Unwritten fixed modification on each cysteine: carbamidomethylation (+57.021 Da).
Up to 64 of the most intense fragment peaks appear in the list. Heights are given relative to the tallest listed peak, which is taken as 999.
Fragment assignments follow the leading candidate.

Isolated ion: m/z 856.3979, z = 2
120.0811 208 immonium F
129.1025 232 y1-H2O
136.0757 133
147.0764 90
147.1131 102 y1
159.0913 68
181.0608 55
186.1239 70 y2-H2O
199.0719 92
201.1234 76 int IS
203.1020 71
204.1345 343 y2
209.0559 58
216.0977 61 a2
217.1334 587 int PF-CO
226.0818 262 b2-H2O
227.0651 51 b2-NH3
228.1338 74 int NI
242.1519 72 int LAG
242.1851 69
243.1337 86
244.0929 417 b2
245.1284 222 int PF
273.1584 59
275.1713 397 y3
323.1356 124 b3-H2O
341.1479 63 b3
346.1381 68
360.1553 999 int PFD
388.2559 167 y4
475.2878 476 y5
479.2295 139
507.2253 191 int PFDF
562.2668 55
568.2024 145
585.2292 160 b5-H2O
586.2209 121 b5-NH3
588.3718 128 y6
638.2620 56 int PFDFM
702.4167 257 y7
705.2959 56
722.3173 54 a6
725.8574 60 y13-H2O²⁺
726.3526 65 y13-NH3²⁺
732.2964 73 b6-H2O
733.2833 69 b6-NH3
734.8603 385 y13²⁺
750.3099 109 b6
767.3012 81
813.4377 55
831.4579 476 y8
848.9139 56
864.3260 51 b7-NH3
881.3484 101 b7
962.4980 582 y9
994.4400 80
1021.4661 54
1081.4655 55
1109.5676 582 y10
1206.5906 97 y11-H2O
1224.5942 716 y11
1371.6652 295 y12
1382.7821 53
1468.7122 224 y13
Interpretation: ENPFDFMENISLAGK, high
PTMs: none | Chemical formula: C76H114N18O25S | Calculated mass: 1710.7923 Da | Share of listed intensity explained: 85% | Bonds covered: 13 of 14 | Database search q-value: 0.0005 | From protein: Ribonucleoside-diphosphate reductase small chain 1 (RNR2, P09938) | Residues: 351-365 | Taxon: Saccharomyces cerevisiae | Precursor neutral mass: 1710.781 Da | Order not fixed by the main ion series: E1-N2

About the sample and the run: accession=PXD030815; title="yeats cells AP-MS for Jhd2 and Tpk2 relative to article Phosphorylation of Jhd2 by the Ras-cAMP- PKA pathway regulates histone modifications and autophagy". Origin (species): Saccharomyces cerevisiae. Conditions of this sample: material: affinity-purified protein complexes from cell lysate; medium: YPD rich medium; time: grown to OD600 1.0; extract: anti-FLAG or IgG bead affinity purification, on-bead trypsin digest. Enzymatic digestion was performed using trypsin. Measured on Q Exactive HF (HCD).